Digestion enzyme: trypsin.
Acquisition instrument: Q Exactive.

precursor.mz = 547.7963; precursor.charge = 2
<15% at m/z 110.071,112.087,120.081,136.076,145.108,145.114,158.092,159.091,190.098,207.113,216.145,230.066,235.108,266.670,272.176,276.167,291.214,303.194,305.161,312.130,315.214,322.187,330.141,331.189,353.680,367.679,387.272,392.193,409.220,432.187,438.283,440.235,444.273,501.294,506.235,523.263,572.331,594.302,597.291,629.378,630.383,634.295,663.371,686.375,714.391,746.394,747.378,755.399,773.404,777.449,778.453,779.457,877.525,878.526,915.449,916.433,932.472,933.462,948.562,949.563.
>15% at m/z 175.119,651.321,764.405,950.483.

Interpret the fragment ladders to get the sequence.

Precursor at m/z 547.7963 and 2+, hence neutral mass 1093.578 Da.

Reading the y ions from the C-terminus, with water plus a proton (19.018) as the start:
y1 175.119: +156.101 = R
y2 322.187: +147.068 = F
y3 409.220: +87.033 = S
y4 523.263: +114.043 = N
y5 594.302: +71.039 = A
y6 651.321: +57.019 = G
y7 764.405: +113.084 = L/I
Gap from the last y ion to MH+: 330.18 = W with the terminal +144.10

Start at 1.007 (a proton) and follow the b series from the N-terminus:
b1 331.189: +330.182 = W with the terminal +144.10
b2 444.273: +113.084 = L/I
b3 501.294: +57.021 = G
b4 572.331: +71.037 = A
b5 686.375: +114.044 = N
b6 773.404: +87.029 = S
Gap between the last b ion and the whole peptide (MH+, less water): 303.17 = a gap (could be F + R, in either order)

Calculated mass 1093.579 Da; matched peptide (itraq4)-WLGANSFR. Telling L from I takes more than these masses.

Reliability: very high, 99%
Assignments: imm(R-NH3) 112.087, imm(F) 120.081, cleaved tag 145.108, y1-NH3 158.092, imm(W) 159.091, y1 175.119, internal-SF-CO 207.113, internal-SF 235.108, a1 303.194, y2-NH3 305.161, y2 322.187, internal-GANS 330.141, b1 331.189, y3-NH3 392.193, y3 409.220, b2 444.273, b3 501.294, y4-NH3 506.235, y4 523.263, b4 572.331, y5 594.302, y6-NH3 634.295, y6 651.321, b5 686.375, y7-H2O 746.394, y7-NH3 747.378, b6-H2O 755.399, y7 764.405, b6 773.404